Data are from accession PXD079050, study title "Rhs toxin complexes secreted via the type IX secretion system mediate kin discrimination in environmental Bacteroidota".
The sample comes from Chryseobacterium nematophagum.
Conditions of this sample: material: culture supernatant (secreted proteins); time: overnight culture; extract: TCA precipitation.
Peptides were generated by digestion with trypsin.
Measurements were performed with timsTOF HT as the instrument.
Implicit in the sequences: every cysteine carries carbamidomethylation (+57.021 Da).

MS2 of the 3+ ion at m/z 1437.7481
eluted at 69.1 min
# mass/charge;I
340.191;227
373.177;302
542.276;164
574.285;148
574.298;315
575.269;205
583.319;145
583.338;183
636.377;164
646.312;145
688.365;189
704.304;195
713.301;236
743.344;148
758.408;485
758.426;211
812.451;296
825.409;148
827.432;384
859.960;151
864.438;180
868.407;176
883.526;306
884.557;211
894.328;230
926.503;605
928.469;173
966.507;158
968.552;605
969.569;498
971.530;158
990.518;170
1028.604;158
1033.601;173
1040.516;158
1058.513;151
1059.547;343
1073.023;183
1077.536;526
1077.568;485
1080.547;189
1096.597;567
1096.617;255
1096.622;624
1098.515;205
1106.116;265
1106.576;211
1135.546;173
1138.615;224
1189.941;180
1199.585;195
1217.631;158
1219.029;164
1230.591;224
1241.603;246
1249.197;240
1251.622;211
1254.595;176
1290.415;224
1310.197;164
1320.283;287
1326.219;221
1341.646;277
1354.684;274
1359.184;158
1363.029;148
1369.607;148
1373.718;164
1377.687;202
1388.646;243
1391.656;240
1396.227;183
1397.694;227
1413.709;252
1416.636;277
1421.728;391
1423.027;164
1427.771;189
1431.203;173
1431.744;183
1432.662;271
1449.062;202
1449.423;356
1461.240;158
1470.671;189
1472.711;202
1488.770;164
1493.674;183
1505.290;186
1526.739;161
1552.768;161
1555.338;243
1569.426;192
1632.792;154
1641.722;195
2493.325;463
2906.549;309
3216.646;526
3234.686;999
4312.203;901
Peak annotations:
574.298  y5
758.408  y7
968.552  y9
1096.617  y10
2493.325  y23
3234.686  y30
575.269  b6
704.304  b7
1077.536  b10
3216.646  y30-18
1059.547  b10-18
1431.744  precursor-18^3+
Candidates, best first:
* TTDVTGEIFLPEGVEMVMPGDNLTITVELLQPIALNDGLR | 60%